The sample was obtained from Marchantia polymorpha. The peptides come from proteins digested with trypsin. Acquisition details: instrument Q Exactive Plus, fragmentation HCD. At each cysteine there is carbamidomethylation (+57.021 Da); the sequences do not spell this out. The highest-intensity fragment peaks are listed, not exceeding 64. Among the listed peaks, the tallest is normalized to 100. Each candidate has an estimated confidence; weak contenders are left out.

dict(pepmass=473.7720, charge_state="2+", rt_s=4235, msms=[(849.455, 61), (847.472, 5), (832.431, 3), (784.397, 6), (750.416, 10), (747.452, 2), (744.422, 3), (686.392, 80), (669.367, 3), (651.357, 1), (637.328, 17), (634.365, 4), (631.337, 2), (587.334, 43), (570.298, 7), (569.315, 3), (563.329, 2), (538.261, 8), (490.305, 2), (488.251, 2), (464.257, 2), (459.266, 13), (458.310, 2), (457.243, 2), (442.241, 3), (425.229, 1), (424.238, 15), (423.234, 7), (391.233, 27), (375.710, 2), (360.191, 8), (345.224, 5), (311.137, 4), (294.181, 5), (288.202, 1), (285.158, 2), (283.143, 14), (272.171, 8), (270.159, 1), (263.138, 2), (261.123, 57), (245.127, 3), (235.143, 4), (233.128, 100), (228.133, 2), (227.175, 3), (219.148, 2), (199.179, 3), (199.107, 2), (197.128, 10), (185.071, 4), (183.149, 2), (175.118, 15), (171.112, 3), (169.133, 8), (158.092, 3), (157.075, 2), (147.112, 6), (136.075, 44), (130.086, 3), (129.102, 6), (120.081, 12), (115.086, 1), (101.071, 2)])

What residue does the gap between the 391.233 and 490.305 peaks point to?
With a residue mass of 99.068, valine (V) matches the gap of 99.072.

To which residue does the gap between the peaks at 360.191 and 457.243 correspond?
With a residue mass of 97.053, proline (P) matches the gap of 97.052.

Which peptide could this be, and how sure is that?
* VPYPVPFK, 0.99

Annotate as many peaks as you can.
147.11 -> y1, 294.18 -> y2, 391.23 -> y3, 490.31 -> y4, 750.42 -> y6, 375.71 -> y6^2, 847.47 -> y7, 424.24 -> y7^2, 197.13 -> b2, 360.19 -> b3, 457.24 -> b4, 129.10 -> y1-18, 130.09 -> y1-17, 169.13 -> a2, 120.08 -> imm(F), 136.08 -> imm(Y)
Likely co-fragmented peptide: YFVDFTR [z=2] - 175.12 -> y1, 311.14 -> b2, 423.23 -> y3, 538.26 -> y4, 637.33 -> y5, 784.40 -> y6